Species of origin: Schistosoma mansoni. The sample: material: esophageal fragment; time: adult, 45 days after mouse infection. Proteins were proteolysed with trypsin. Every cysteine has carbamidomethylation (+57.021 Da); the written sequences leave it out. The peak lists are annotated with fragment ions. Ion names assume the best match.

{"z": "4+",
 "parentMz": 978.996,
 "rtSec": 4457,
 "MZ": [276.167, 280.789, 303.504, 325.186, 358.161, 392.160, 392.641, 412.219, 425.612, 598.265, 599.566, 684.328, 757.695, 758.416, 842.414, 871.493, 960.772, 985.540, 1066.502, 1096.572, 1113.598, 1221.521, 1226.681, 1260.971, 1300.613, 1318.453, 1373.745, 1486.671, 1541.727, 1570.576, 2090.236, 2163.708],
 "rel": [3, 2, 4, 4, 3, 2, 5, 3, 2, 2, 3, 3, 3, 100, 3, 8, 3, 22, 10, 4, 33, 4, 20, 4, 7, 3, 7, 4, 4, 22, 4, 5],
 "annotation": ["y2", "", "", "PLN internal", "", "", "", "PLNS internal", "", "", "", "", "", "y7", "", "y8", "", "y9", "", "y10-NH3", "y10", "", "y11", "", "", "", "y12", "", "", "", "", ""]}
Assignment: GLPLNSLNWYHNGMIVYNNPNQFIQNIPNTGITR, uncertain, 60%